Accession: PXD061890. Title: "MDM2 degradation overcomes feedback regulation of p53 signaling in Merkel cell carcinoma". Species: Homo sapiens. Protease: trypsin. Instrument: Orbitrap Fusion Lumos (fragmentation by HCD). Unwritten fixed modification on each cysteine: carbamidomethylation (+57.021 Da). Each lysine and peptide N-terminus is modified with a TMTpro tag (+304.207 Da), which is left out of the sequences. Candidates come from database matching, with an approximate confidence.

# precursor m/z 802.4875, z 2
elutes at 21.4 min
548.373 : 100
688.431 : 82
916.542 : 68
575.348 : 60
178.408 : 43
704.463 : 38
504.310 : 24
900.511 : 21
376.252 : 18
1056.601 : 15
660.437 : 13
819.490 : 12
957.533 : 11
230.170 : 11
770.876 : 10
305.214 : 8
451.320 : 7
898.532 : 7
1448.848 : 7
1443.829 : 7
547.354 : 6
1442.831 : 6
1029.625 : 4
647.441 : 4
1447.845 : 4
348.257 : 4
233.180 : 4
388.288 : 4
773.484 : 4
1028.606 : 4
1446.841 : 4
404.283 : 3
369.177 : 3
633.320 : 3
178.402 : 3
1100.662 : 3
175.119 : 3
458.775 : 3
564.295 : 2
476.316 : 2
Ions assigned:
451.32  y1 +K
548.37  y2 +P
647.44  y3 +V
704.46  y4 +G
819.49  y5 +N[Deamidated]
916.54  y6 +P
458.78  y6^2
1029.63  y7 +L
1100.66  y8 +A
376.25  b1 +A
504.31  b2 +Q
575.35  b3 +A
688.43  b4 +L
900.51  b6 +PN[Deamidated]
957.53  b7 +G
1056.60  b8 +V
348.26  a1
476.32  a2
547.35  a3
660.44  a4
1028.61  a8
369.18  int(PN[Deamidated]GV)
305.21  cleaved tag
Peptide call: AQALPN[Deamidated]GVPK (0.99)
Mods: deamidation on N6; Monoisotopic mass: 1602.9590 Da; Mass error: +0.9 ppm; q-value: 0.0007; Protein: (E3-independent) E2 ubiquitin-conjugating enzyme (UBE2O, Q9C0C9); Species: Homo sapiens; Measured neutral mass: 1602.960 Da; Order taken from the database: none